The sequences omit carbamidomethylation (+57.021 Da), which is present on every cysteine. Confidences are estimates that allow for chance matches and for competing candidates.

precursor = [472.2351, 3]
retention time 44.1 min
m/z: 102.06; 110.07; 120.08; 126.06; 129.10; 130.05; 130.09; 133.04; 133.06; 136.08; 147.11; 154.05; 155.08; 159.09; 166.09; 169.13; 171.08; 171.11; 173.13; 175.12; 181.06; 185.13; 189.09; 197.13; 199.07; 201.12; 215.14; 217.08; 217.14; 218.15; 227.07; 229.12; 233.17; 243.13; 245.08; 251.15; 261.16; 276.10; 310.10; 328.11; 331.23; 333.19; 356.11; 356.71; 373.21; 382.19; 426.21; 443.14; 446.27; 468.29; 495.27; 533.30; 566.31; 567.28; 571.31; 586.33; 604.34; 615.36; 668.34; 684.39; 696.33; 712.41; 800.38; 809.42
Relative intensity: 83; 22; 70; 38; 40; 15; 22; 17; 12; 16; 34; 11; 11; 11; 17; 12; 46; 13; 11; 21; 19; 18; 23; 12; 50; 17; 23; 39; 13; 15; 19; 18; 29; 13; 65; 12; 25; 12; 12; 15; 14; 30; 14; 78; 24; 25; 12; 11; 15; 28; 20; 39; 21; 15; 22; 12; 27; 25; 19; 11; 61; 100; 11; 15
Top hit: ESEDELPFHLAK (prob. 99%)
Modifications: none | Elemental formula: C63H95N15O22 | Calculated monoisotopic mass: 1413.6776 Da | Precursor error: +4.1 ppm | Share of listed intensity explained: 46% | From protein: UDP-N-acetylglucosamine diphosphorylase (LOC116307866, A0A6P8J369) | Order taken from the database: E1-S2, E3-L6
Explained peaks:
147.11  y1
218.15  y2
331.23  y3
468.29  y4
615.36  y5
712.41  y6
356.71  y6^2
217.08  b2
129.10  y1-H2O
130.09  y1-NH3
201.12  y2-NH3
199.07  b2-H2O
328.11  b3-H2O
443.14  b4-H2O
102.06  a1
189.09  a2
382.19  PFH internal
495.27  LPFH internal
566.31  PFHLA internal
110.07  imm H
120.08  imm F

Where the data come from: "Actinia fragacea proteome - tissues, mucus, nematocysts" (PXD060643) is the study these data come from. Source organism: Actinia fragacea. Recorded for this sample: extract: SDT buffer protein extract, trypsin digest. The digest was prepared with trypsin. Acquisition: HCD on Q Exactive HF.